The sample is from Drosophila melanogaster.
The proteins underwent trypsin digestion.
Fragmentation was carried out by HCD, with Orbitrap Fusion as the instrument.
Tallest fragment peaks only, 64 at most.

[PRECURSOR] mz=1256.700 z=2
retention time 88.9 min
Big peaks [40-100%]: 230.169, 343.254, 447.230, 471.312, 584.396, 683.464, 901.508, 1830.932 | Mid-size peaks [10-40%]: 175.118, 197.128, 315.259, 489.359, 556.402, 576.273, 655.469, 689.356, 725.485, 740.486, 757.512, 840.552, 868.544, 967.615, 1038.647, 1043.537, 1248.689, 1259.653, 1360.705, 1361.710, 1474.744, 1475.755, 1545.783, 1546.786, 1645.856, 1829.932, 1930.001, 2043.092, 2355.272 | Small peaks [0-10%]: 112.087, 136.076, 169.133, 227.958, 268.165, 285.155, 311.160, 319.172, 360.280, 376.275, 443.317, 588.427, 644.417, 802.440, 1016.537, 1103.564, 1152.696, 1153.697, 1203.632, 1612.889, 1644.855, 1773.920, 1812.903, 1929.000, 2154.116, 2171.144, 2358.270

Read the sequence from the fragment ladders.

Converting the precursor at m/z 1256.700 (2+) to neutral mass gives 2511.385 Da.

The y-ion series, read from the C-terminus, with a start of 19.018 (water plus a proton):
y1 175.118: +156.100 = R
y3 319.172: +144.054 = maybe G + S; order not shown
y? 447.230: +128.058 = maybe Q, or A + G; order not shown
y? 576.273: +129.043 = E
y? 689.356: +113.083 = L/I
y? 802.440: +113.084 = L/I
y? 901.508: +99.068 = V
y? 1016.537: +115.029 = D
y? 1103.564: +87.027 = S
y? 1259.653: +156.089 = maybe R, or G + V; order not shown
y? 1360.705: +101.052 = T
y? 1474.744: +114.039 = N
y? 1545.783: +71.039 = A
y? 1644.855: +99.072 = V
y? 1829.932: +185.077 = maybe A + N, or G + Q; order not shown
y? 1929.000: +99.068 = V
From the last y ion to the intact peptide (MH+): 583.39 = a stretch that the mass alone does not identify

The b series goes from the N-terminus, and its starting value is a proton (1.007):
b1 343.254: +342.247 = L/I with the terminal +229.16
b2 471.312: +128.058 = Q
b3 584.396: +113.084 = L/I
b4 683.464: +99.068 = V
b5 740.486: +57.022 = G
b6 868.544: +128.058 = Q
b7 967.615: +99.071 = V
b8 1038.647: +71.032 = A
b9 1152.696: +114.049 = N

What the steps support is [TMT6plex]-LQLVGQVANT[156.089]SDVLLE[128.058][144.054]R; they leave the rest open. Read L as L or I.

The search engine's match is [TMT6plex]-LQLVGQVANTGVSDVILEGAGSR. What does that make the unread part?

156.089 = GV (calculated 156.090)
128.058 = GA (calculated 128.059)
144.054 = GS (calculated 144.053)
Total: 2511.386 Da calculated, 2511.385 Da from the precursor.

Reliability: 99%
Interpreted peaks: 471.312 (b2), 584.396 (b3), 230.169 (intact tag), 683.464 (b4), 901.508 (y9), 343.254 (b1), 447.230 (y5), 868.544 (b6), 1546.786 (y16+i), 315.259 (a1), 556.402 (a3), 740.486 (b5), 175.118 (y1), 967.615 (b7), 1545.783 (y16), 1829.932 (y19), 1038.647 (b8), 689.356 (y7), 1259.653 (y13), 840.552 (a6), 1475.755 (y15+i), 576.273 (y6), 655.469 (a4), 1361.710 (y14+i), 1474.744 (y15), 1360.705 (y14), 443.317 (a2), 802.440 (y8), 1103.564 (y11), 1812.903 (y19-NH3), 1644.855 (y17), 1153.697 (b9+i), 319.172 (y3), 285.155 (internal-VGQ), 1929.000 (y20), 112.087 (imm R-NH3), 1152.696 (b9), 1016.537 (y10)